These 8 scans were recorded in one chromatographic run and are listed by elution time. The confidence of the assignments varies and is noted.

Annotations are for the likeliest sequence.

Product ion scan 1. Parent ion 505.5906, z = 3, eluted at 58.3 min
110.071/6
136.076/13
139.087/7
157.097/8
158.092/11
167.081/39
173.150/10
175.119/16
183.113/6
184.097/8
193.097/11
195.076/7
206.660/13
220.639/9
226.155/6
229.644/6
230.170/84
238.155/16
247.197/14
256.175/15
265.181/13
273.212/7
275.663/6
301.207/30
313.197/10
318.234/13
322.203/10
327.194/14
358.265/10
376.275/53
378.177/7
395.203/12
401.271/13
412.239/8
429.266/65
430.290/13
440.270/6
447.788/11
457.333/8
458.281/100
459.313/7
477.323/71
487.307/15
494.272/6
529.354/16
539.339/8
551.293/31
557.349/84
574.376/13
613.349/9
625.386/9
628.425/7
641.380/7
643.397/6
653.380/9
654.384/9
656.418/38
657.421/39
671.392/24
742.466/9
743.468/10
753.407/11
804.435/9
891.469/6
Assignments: Imm-Y at 136.076, y1-NH3 at 158.092, y1 at 175.119, whole tag at 230.170, a1 at 273.212, b1 at 301.207, y3-NH3 at 378.177, y3 at 395.203, a2 at 401.271, b2-NH3 at 412.239, b2 at 429.266, y4 at 494.272, y5 at 551.293, b4 at 613.349, b6-H3PO4 at 753.407, y8-H3PO4 at 804.435, y9-H3PO4 at 891.469
Interpretation: [TMT6plex]-AQPSAS[Phospho]LGVGYR [95%]
Elemental formula: C60[13C]4H105N17[15N]O22P
Explained intensity: 29%
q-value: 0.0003
Stretches of unproven order: P3-S4, A5-L7, G10-Y11

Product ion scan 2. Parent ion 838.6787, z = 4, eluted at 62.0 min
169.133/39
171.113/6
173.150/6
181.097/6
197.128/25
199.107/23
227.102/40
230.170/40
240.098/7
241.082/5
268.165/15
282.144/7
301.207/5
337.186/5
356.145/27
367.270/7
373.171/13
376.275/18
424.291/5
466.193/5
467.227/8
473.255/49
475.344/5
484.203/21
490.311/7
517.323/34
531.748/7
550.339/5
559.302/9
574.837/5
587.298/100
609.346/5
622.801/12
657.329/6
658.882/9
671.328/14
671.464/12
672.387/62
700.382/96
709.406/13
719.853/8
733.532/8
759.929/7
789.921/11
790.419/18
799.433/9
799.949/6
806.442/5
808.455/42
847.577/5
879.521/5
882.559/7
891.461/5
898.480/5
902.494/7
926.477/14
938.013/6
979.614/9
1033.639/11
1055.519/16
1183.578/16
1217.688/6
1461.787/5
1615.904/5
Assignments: int PV-CO at 169.133, int VA at 171.113, int TP-H2O at 181.097, int PV at 197.128, int TP at 199.107, int PE at 227.102, whole tag at 230.170, int PVA at 268.165, b1 at 301.207, int PEE at 356.145, y2²⁺ at 367.270, y1 at 376.275, y3²⁺ at 424.291, b3 at 473.255, int PEEQ at 484.203, y5²⁺ at 517.323, a4 at 559.302, y6²⁺ at 574.837, b4 at 587.298, y7-H3PO4²⁺ at 609.346, y8-H3PO4²⁺ at 658.882, a5 at 672.387, b5 at 700.382, y9-H3PO4²⁺ at 709.406, y2 at 733.532, y10-H3PO4²⁺ at 759.929, y11-H3PO4²⁺ at 808.455, y3 at 847.577, a7 at 898.480, y13-H3PO4²⁺ at 902.494, b7 at 926.477, y14-H3PO4²⁺ at 938.013, y5 at 1033.639, b8 at 1055.519, b9 at 1183.578, y7-H3PO4 at 1217.688, y11-H3PO4 at 1615.904
Interpretation: [TMT6plex]-AGDNIPEEQPVASTPTTVS[Phospho]DGENK[TMT6plex]K[TMT6plex] [99%]
Elemental formula: C131[13C]12H235N33[15N]3O53P
Explained intensity: 79%
Stretches of unproven order: G2-D3, P6-E7, P10-S19, G21-E22

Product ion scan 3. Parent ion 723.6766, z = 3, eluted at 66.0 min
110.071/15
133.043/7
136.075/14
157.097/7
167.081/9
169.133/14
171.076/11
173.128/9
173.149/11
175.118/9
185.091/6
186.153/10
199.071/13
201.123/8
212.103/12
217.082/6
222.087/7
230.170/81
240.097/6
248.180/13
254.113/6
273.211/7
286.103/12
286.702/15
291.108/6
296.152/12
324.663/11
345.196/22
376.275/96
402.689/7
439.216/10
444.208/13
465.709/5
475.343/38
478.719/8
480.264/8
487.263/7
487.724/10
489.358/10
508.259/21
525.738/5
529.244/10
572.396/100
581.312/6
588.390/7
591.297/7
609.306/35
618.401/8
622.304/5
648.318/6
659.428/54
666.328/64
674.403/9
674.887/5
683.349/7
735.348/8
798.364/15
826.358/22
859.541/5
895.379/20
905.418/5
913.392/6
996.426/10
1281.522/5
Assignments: Imm-C(cam) at 133.043, Imm-Y at 136.075, int SP-CO at 157.097, int SP-H2O at 167.081, int SL-CO at 173.128, int SP at 185.091, int ES-H2O at 199.071, int SL at 201.123, int ES at 217.082, whole tag at 230.170, y3²⁺ at 286.702, b1 at 345.196, y1 at 376.275, y2 at 475.343, a2 at 480.264, b2 at 508.259, y3 at 572.396, a3 at 581.312, b3-H2O at 591.297, b3 at 609.306, b4-H2O at 648.318, y4 at 659.428, b4 at 666.328, a5 at 798.364, b5 at 826.358, y6 at 859.541, b6-H2O at 895.379, b6 at 913.392, b7-H2O at 996.426
Interpretation: [TMT6plex]-DYTGC[Carbamidomethyl]STS[Phospho]ESLSPVK[TMT6plex] [55%]; or [TMT6plex]-DYTGC[Carbamidomethyl]ST[Phospho]SESLSPVK[TMT6plex] [30%]; or [TMT6plex]-DYTGC[Carbamidomethyl]S[Phospho]TSESLSPVK[TMT6plex] [10%]; or [TMT6plex]-DYTGC[Carbamidomethyl]STSES[Phospho]LSPVK[TMT6plex] [5%]
The fragments leave the site open.

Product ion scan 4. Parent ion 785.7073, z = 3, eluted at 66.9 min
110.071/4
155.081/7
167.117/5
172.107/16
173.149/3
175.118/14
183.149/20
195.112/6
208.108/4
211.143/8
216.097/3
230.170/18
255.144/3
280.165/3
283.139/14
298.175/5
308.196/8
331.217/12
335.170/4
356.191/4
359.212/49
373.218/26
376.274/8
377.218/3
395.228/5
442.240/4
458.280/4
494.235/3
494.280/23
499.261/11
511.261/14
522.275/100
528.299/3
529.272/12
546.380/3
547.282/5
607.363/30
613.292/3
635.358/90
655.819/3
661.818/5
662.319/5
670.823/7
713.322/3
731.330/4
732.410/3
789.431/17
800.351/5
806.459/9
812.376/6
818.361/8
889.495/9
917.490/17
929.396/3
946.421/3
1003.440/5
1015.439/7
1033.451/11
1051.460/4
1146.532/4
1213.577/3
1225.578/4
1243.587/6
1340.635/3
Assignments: int PG at 155.081, int PP-CO at 167.117, y1 at 175.118, int IP-CO at 183.149, int PP at 195.112, int IP at 211.143, int SQ at 216.097, whole tag at 230.170, int PLS-H2O at 280.165, int PGQ at 283.139, int PLS at 298.175, int PPL at 308.196, a1 at 331.217, y3-NH3 at 356.191, b1 at 359.212, y3 at 373.218, int PPLS at 395.228, y4-H2O at 442.240, a2 at 494.280, b2 at 522.275, y5-H2O at 529.272, y5 at 547.282, a3 at 607.363, b3 at 635.358, y13-H3PO4²⁺ at 670.823, y7-H3PO4 at 731.330, b4 at 732.410, b5 at 789.431, y8-H3PO4 at 818.361, a6 at 889.495, b6 at 917.490, y9-H3PO4 at 946.421, y10-H3PO4 at 1033.451, y11-H3PO4 at 1146.532, y12-H3PO4 at 1243.587, y13-H3PO4 at 1340.635
Interpretation: [TMT6plex]-EYIPGQPPLSQSS[Phospho]DSSPTR [50%]; or [TMT6plex]-EYIPGQPPLSQSSDSS[Phospho]PTR [35%]; or [TMT6plex]-EYIPGQPPLSQS[Phospho]SDSSPTR [10%]
The fragments leave the site open.

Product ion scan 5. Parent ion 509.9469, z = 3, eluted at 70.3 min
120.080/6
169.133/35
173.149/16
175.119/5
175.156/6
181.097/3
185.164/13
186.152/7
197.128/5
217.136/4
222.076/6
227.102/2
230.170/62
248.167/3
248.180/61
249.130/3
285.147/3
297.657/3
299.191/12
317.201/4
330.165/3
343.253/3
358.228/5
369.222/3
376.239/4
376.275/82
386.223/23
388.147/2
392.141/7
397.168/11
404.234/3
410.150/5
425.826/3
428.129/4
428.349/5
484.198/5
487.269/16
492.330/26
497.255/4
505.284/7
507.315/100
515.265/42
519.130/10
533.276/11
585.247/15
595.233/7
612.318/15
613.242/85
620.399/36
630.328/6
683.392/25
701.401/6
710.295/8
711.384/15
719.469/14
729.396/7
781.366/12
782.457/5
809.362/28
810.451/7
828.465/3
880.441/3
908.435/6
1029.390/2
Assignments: int PV-CO at 169.133, int PV at 197.128, int EP at 227.102, whole tag at 230.170, b1 at 317.201, y1 at 376.275, b2-H3PO4 at 386.223, b2 at 484.198, y2 at 507.315, b3-H3PO4 at 515.265, a3 at 585.247, b3-H2O at 595.233, b4-H3PO4 at 612.318, b3 at 613.242, y3 at 620.399, b4 at 710.295, b5-H3PO4 at 711.384, y4 at 719.469, a5 at 781.366, b5 at 809.362, b6-H3PO4 at 810.451, a6 at 880.441, b6 at 908.435
Interpretation: [TMT6plex]-SS[Phospho]EPVVIMK[TMT6plex] [60%]; or [TMT6plex]-S[Phospho]SEPVVIMK[TMT6plex] [40%]
The fragments leave the site open.

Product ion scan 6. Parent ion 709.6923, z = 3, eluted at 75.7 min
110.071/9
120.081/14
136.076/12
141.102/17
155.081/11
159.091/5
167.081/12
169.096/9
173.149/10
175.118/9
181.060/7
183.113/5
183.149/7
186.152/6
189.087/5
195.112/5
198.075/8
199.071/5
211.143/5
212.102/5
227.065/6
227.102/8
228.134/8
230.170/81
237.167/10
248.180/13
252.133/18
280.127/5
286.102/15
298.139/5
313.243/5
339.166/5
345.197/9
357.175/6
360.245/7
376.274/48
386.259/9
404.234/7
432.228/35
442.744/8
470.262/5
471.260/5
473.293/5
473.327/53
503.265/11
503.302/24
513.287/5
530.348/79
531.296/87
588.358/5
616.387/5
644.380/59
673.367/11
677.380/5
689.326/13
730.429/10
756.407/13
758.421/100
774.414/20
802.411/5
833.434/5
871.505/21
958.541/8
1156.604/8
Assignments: int GP at 155.081, int IN at 228.134, whole tag at 230.170, y2²⁺ at 237.167, b1 at 345.197, y1 at 376.274, a2 at 404.234, b2 at 432.228, y2 at 473.327, a3 at 503.302, b3-H2O at 513.287, y3 at 530.348, b3 at 531.296, a4 at 616.387, b4 at 644.380, a5 at 730.429, y5-H2O at 756.407, b5 at 758.421, y5 at 774.414, b6 at 871.505, b7 at 958.541, b9-H3PO4 at 1156.604
Interpretation: [TMT6plex]-DSVINLSES[Phospho]VEDGPK[TMT6plex] [90%]; or [TMT6plex]-DSVINLS[Phospho]ESVEDGPK[TMT6plex] [10%]
The fragments leave the site open.
Elemental formula: C82[13C]8H150N19[15N]2O35P
Explained intensity: 67%
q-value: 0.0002
Stretches of unproven order: E8-V10, E11-D12

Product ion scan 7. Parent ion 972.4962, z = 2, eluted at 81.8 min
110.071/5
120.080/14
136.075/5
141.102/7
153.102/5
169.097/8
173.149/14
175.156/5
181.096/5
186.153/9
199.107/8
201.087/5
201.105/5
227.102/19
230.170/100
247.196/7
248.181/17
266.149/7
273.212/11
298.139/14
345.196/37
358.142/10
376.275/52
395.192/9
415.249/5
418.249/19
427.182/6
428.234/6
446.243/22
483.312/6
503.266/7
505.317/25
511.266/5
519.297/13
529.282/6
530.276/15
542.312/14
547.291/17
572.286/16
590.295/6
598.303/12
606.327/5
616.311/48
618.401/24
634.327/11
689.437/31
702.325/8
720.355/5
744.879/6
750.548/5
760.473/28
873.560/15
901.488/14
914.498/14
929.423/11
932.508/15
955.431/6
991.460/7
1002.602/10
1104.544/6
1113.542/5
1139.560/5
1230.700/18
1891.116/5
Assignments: whole tag at 230.170, b1 at 345.196, int PME at 358.142, y1 at 376.275, a2 at 418.249, b2-H2O at 428.234, b2 at 446.243, y2 at 505.317, a3 at 519.297, b3-H2O at 529.282, b3 at 547.291, b4-H3PO4 at 616.311, y3 at 618.401, y4 at 689.437, y5 at 760.473, y6 at 873.560, y7 at 1002.602, y9 at 1230.700
Interpretation: [TMT6plex]-DTTS[Phospho]PMELAALEK[TMT6plex] [99%]
Elemental formula: C75[13C]8H141N16[15N]2O30PS
Explained intensity: 55%
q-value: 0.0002
Stretches of unproven order: P5-M6

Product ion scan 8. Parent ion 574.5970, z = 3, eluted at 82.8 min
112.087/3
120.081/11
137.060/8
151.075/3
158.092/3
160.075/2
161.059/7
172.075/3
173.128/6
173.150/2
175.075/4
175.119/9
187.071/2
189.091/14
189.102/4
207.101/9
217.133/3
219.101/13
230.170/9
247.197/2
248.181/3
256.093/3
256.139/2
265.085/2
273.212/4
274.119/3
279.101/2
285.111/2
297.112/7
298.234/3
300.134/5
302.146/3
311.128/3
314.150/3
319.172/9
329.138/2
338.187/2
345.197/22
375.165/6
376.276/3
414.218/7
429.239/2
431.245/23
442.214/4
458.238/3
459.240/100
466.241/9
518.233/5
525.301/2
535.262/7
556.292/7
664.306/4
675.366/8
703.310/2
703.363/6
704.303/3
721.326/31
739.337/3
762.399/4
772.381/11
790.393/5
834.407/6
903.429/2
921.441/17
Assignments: Imm-R-NH3 at 112.087, Imm-F at 120.081, y1-NH3 at 158.092, y1 at 175.119, int GE at 187.071, whole tag at 230.170, y3-NH3 at 302.146, y3 at 319.172, b1 at 345.197, a2 at 431.245, b2-NH3 at 442.214, b2 at 459.240, y4 at 466.241, y5-H3PO4 at 535.262, b3 at 556.292, y6-H3PO4 at 664.306, a4 at 675.366, b4 at 703.363, y7-H3PO4 at 721.326, a5 at 762.399, b5-H2O at 772.381, b5 at 790.393, y8-H3PO4 at 834.407, y9-H3PO4 at 921.441
Interpretation: [TMT6plex]-DNPFSLGES[Phospho]FGSR [99%]
Elemental formula: C69[13C]4H110N18[15N]O27P
Explained intensity: 66%
Stretches of unproven order: L6-S9, G11-S12

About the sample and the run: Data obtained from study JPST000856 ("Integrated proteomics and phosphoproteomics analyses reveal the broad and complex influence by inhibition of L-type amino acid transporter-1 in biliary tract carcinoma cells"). Biological source: Homo sapiens. Conditions of this sample: strain: HuCCT1; material: biliary tract cancer cells; extract: IMAC phosphopeptide enrichment. The enzyme used for digestion was trypsin. Note that the instrument was Q Exactive.